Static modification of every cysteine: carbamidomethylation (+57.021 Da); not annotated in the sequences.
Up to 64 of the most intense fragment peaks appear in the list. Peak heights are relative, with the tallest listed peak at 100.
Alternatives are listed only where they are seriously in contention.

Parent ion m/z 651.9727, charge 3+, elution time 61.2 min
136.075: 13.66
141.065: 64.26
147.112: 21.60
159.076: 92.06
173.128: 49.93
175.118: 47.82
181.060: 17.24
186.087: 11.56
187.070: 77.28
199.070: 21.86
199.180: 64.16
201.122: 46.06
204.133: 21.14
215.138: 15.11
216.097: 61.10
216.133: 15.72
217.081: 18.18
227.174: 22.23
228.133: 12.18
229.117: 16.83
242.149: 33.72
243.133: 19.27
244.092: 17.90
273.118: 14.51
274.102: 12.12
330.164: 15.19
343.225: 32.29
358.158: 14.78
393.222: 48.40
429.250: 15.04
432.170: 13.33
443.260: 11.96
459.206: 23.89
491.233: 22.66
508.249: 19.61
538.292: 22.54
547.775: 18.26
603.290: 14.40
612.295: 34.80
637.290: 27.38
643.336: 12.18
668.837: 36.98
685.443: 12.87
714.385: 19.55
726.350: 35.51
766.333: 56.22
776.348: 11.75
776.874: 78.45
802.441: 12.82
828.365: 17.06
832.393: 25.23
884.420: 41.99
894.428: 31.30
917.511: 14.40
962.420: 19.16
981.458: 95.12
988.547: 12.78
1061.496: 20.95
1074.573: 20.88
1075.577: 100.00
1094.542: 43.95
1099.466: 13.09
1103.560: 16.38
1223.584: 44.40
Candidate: GESQTDIEISKEEDFAR, probability 99%
Formula: C81H128N22O34; Monoisotopic mass: 1952.8963 Da; Bonds covered: 14 of 16; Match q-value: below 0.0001; Source protein: T-complex protein 1 subunit gamma (CCT3, A0A671URF2); Position in protein: 249-265; Taxon: Sparus aurata; Neutral mass: 1952.896 Da
Marked peaks: {"y8": 981.458, "a2": 159.076, "y13 2+": 776.874, "b2": 187.070, "int SQ": 216.097, "y6": 766.333, "int IS-CO": 173.128, "y3": 393.222, "y1": 175.118, "int IS": 201.122, "y10": 1223.584, "y9": 1094.542, "y15 2+": 884.420, "y11 2+": 668.837, "y12 2+": 726.350, "y10 2+": 612.295, "y7": 894.428, "y5": 637.290, "y14-NH3 2+": 832.393, "int TDIE": 459.206, "y8 2+": 491.233, "int ES-H2O": 199.070, "y4": 508.249, "int IE": 243.133, "y9 2+": 547.775, "int ES": 217.081, "int DI": 229.117, "int SK": 216.133, "int TDI": 330.164, "int IE-CO": 215.138, "int DIE": 358.158, "y10-H2O 2+": 603.290, "int SQTD": 432.170, "b3": 274.102}

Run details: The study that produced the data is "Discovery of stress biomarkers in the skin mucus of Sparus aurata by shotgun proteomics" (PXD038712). Sample organism: Sparus aurata. Experimental condition: material: skin mucus; treatment: hypoxia. The peptides result from digestion with trypsin. Spectra were acquired on Q Exactive.